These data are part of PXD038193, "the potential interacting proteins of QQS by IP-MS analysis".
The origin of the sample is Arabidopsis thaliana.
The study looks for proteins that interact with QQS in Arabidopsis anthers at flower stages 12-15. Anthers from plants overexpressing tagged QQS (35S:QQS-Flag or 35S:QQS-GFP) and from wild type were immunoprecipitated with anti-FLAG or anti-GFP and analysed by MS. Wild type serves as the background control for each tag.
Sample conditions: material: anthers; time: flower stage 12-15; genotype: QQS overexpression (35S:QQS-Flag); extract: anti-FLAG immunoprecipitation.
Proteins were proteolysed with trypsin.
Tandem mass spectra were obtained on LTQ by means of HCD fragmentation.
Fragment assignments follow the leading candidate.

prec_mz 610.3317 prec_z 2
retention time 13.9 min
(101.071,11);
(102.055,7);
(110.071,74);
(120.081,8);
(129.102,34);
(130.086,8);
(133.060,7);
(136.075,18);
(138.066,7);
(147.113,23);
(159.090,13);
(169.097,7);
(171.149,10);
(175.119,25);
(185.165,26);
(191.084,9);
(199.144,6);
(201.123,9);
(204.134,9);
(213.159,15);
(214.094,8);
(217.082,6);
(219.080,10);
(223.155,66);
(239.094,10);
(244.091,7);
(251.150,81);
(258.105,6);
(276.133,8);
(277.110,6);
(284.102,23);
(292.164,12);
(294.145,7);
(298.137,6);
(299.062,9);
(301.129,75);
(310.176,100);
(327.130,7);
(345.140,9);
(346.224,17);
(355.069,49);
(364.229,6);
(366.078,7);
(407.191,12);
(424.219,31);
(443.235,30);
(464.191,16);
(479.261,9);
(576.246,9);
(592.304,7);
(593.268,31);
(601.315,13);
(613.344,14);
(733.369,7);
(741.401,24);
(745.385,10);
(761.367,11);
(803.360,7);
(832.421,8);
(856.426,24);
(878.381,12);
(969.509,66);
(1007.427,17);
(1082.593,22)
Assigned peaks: 175.119 (y1 +R) | 613.344 (y6) | 741.401 (y7 +Q) | 856.426 (y8 +D) | 969.509 (y9 +L) | 1082.593 (y10 +L) | 251.150 (b2 +HL) | 479.261 (b4 +LD) | 346.224 (b3-H2O) | 223.155 (a2) | 101.071 (Imm-Q) | 110.071 (Imm-H)
Rank 1: HLLDQGGPVQR (prob. 99%)
Modifications: none | Molecular formula: C52H86N18O16 | Monoisotopic mass: 1218.6469 Da | Error: +1.6 ppm | Backbone bonds with an ion: 6 of 10 | Precursor neutral mass: 1218.649 Da